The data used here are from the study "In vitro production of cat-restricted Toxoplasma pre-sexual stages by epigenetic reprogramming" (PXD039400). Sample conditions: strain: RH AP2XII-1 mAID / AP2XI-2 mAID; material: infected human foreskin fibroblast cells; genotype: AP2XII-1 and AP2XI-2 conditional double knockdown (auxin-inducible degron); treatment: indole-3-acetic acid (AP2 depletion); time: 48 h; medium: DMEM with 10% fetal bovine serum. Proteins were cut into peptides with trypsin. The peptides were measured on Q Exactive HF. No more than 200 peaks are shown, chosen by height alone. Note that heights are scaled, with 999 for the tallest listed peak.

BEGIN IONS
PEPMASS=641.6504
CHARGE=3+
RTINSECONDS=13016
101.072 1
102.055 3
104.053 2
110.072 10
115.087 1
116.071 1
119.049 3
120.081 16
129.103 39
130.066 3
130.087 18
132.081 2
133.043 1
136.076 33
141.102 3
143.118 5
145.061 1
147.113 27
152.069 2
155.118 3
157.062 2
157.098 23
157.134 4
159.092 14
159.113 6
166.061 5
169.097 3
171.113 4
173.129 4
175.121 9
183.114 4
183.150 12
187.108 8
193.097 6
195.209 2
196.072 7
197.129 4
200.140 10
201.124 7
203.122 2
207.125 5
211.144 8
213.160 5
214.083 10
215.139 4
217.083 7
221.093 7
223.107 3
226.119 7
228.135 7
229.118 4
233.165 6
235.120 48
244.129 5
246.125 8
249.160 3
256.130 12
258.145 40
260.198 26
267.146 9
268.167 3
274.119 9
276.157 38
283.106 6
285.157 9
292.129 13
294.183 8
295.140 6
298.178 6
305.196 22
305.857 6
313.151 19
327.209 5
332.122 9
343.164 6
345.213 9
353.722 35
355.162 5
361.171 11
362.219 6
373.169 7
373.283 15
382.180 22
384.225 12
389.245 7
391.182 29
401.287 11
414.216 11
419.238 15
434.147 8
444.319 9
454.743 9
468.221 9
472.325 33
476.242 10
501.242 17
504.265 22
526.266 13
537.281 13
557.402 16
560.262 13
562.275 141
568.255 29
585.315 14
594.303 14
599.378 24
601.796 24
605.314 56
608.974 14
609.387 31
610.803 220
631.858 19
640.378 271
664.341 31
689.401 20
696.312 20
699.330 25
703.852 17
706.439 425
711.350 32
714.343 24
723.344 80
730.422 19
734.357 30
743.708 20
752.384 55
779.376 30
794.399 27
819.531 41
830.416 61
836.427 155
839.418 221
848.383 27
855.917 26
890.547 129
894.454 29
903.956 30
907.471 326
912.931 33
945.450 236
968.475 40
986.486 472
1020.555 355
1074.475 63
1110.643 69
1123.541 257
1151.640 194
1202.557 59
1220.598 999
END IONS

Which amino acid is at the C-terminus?
Lysine (K).

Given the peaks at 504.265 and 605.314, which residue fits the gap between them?
The interval measures 101.049 and matches threonine (T), residue mass 101.048.

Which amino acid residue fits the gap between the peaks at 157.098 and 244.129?
The interval measures 87.031 and matches serine (S), residue mass 87.032.

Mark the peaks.
147.113 = y(1) +K, 276.157 = y(2) +E, 391.182 = y(3) +D, 504.265 = y(4) +L, 605.314 = y(5) +T, 752.384 = y(6) +F, 839.418 = y(7) +S, 986.486 = y(8) +F, 1123.541 = y(9) +H, 562.275 = y(9)^2, 1220.598 = y(10) +P, 610.803 = y(10)^2, 157.098 = b(2) +VG, 244.129 = b(3) +S, 130.087 = y(1)-17, 258.145 = y(2)-18, 130.066 = y(2)-17^2, 373.169 = y(3)-18, 968.475 = y(8)-18, 601.796 = y(10)-18^2, 226.119 = b(3)-18, 313.151 = b(4)-18, 129.103 = a(2), 145.061 = GS internal, 159.113 = SV-28 internal, 169.097 = SV-18 internal, 187.108 = SV internal, 197.129 = TL-18 internal, 201.124 = LD-28 internal, 207.125 = PH-28 internal, 215.139 = TL internal, 229.118 = LD internal, 235.120 = PH internal, 246.125 = SW-28 internal, 274.119 = SW internal, 361.171 = SSVS internal, 382.180 = FSF internal, 102.055 = immonium E, 110.072 = immonium H, 120.081 = immonium F, 159.092 = immonium W

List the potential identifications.
VGSSVSWPHFSFTLDEK - 99%
Apparently also in the isolation window: KGGFFGELALLK (2+, m/z 640.38): 260.198 = y(2), 373.283 = y(3), 444.319 = y(4), 537.281 = b(5), 557.402 = y(5), 594.303 = b(6), 723.344 = b(7), 836.427 = b(8), 907.471 = b(9), 1020.555 = b(10)